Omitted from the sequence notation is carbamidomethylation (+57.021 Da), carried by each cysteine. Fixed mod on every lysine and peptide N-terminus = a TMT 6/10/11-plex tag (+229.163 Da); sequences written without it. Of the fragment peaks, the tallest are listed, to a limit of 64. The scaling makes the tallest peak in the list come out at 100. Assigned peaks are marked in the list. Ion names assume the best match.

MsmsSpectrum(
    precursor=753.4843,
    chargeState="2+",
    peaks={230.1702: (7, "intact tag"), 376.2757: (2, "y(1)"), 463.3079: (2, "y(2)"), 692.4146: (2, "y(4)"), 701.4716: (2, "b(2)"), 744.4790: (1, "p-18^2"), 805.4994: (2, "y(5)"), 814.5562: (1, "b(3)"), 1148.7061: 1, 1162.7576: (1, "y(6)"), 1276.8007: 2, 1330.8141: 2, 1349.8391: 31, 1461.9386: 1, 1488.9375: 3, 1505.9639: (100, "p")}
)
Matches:
  NKLTQSK - good, 90%
Modifications: only the fixed ones
Molecular formula: C58[13C]12H123N14[15N]3O18
Calculated mass: 1504.9546 Da
Intensity explained: 74%
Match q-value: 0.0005
Observed mass: 1504.954 Da
Residues whose order the peaks leave open: T4-Q5

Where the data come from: Sample species: Homo sapiens. The sample: material: esophageal biopsy; multiplexed: Barrett's esophagus, paired adjacent normal and non-Barrett's control biopsies. The protease here was trypsin. The instrument was Q Exactive HF-X. Note that fragments of known charge are reported as if singly charged.